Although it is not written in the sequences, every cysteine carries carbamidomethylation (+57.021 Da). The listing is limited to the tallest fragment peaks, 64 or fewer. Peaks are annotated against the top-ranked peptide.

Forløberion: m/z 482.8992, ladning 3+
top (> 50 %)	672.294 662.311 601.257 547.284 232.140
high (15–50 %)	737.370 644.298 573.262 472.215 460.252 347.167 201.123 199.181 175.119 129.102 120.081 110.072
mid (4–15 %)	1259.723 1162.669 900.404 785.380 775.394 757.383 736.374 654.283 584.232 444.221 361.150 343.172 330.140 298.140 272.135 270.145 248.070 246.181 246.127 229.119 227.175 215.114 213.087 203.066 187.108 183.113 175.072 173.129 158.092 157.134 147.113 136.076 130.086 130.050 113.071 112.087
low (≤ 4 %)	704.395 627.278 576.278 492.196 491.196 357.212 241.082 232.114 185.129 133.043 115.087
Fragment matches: b5 601.257 | b6 672.294 | y2 232.140 | y6 662.311 | y5 547.284 | y6-H2O 644.298 | y3 347.167 | b4 472.215 | a5 573.262 | y1 175.119 | SL internal 201.123 | y4 460.252 | y7-H2O 757.383 | SL-CO internal 173.129 | y1-NH3 158.092 | LD internal 229.119 | y7 775.394 | b8 900.404 | b3 343.172 | AL-CO internal 157.134 | y3-NH3 330.140 | b7 785.380 | y2-NH3 215.114 | SL-H2O internal 183.113 | a4 444.221 | DS-CO internal 175.072 | DS internal 203.066 | b2 272.135 | b5-NH3 584.232 | immonium R-NH3 112.087 | b6-H2O 654.283 | AL internal 185.129
Candidates: {"RDAEEALDSLDGR": 0.99}
PTMs: none; Monoisotopic mass: 1445.6746 Da; Precursor error: +0.8 ppm; Bonds covered: 11 of 12

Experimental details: The study covers Spodoptera frugiperda and Trichoplusia ni. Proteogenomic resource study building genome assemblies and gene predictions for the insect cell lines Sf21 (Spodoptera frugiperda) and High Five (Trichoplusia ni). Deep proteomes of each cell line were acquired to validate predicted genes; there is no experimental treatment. Sample details: strain: Sf21; material: cells; extract: tryptic peptides, high pH reversed-phase prefractionated; method: MaxQuant Andromeda peak list, HCD FTMS. Enzyme: trypsin. The software merged each recognised isotope cluster into one peak at charge 1.